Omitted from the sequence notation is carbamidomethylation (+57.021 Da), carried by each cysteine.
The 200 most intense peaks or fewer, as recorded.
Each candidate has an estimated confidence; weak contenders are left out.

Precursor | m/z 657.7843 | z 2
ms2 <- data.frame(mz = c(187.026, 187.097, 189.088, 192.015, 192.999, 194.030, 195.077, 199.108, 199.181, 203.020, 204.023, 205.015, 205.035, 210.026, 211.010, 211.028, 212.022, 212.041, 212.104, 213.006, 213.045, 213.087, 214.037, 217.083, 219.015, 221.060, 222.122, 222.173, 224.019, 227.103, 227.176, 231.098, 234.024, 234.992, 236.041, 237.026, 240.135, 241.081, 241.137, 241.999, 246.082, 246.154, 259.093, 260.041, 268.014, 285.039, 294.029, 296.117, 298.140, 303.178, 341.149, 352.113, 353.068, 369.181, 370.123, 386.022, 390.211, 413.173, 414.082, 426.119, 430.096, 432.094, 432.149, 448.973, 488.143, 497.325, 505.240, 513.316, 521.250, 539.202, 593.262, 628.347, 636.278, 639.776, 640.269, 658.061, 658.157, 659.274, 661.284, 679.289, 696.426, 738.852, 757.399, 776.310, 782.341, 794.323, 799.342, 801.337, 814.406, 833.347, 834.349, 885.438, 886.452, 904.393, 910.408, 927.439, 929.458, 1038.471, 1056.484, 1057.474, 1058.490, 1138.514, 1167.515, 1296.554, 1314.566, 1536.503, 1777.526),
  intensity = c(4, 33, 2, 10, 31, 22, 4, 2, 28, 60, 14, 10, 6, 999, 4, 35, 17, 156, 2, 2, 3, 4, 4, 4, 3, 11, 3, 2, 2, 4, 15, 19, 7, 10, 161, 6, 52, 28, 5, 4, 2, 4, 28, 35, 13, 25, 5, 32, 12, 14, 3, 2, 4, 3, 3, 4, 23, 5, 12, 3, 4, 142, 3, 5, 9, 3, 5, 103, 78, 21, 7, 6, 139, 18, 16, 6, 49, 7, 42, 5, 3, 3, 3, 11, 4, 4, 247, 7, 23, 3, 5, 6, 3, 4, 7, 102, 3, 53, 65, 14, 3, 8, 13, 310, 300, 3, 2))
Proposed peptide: EEEKYDMSGAR (very strong, 99%)
Modifications: none
Monoisotopic mass: 1313.5558 Da
Precursor error: -1.3 ppm
Share of listed intensity explained: 31%
Cleavages seen: 9 of 10
Protein's organism: Homo sapiens
Neutral mass: 1313.554 Da
Stretches of unproven order: A10-R11
Labelled peaks: 1314.566 [parent] | 799.342 [y7] | 636.278 [y6] | 927.439 [y8] | 521.250 [y5] | 1056.484 [y9] | 1038.471 [y9-H2O] | 661.284 [b5-H2O] | 241.081 [b2-H2O] | 259.093 [b2] | 390.211 [y4] | 231.098 [a2] | 303.178 [y3] | 1167.515 [y10-H2O] | 776.310 [b6-H2O] | 910.408 [y8-NH3] | 593.262 [y10²⁺] | 679.289 [b5] | 246.154 [y2] | 794.323 [b6] | 370.123 [b3-H2O]

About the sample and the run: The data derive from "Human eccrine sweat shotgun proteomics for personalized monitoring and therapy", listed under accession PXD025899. Source organism: Homo sapiens. The sample: material: eccrine sweat; clinical group: healthy. Digestion protease: trypsin. The spectra were recorded on Q Exactive Plus. Charge deconvolution was applied to those fragments whose charge was readable.